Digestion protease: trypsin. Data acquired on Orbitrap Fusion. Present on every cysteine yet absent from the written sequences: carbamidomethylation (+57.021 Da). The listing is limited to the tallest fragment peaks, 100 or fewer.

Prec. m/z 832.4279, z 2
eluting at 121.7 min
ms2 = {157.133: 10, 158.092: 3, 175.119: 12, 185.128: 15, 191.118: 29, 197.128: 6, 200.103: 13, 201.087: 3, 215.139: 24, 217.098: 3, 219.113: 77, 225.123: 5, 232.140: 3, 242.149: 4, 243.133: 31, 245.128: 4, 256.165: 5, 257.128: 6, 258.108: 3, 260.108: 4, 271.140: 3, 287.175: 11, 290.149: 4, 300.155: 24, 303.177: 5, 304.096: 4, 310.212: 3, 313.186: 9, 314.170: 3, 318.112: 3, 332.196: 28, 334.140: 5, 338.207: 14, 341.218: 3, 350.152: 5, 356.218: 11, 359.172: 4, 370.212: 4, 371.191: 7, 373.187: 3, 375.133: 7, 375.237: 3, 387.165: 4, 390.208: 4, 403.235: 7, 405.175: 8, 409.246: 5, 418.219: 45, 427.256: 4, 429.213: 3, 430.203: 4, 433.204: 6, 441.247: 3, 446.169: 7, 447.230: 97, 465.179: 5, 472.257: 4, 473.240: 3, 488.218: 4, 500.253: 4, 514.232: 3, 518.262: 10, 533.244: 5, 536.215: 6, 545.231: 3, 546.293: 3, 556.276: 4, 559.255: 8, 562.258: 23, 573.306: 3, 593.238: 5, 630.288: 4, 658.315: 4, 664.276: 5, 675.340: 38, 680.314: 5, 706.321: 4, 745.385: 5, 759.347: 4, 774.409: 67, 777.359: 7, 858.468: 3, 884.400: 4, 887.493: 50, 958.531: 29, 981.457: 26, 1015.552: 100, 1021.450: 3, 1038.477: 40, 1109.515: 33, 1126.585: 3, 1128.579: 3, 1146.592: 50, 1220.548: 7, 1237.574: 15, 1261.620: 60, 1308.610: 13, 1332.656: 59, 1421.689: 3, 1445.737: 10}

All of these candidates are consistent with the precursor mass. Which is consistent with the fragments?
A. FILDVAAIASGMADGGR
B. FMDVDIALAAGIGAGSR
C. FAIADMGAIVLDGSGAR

Chosen: C (FAIADMGAIVLDGSGAR). For the b and y ions, the match counts are 2 for A, 3 for B and 20 for C.

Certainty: near certain, 99%
Peaks accounted for:
1015.55: y11
447.23: y5
219.11: b2
774.41: y8
1261.62: y13
1332.66: y14
887.49: y9
1146.59: y12
675.34: y7
958.53: y10
191.12: a2
332.20: b3
300.16: int(IAD)
562.26: y6
185.13: int(AI)
175.12: y1
157.13: int(AI-CO)
518.26: b5
1445.74: y15
375.13: int(ADMG)
777.36: b8
371.19: int(AIAD)
403.24: b4
256.17: int(AIA)
303.18: y3
242.15: int(GAI)
658.32: y7-NH3
304.10: int(DMG)
706.32: b7
500.25: b5-H2O
759.35: b8-H2O
430.20: y5-NH3
390.21: y4
260.11: int(MGA)
373.19: int(MGAI)
545.23: y6-NH3
158.09: y1-NH3
318.11: int(ADM)
1128.58: y12-H2O
375.24: a4
341.22: int(GAIV)
Likely also present: ELLAQAGPGFFDWRG, 2+, precursor 832.42. Ions: y2 232.14, b2 243.13, b3 356.22, y3 418.22, b4 427.26, y4 533.24, y5 680.31, y7 884.40, y8 981.46, y9 1038.48, y10 1109.52, y11 1237.57, y12 1308.61, y13 1421.69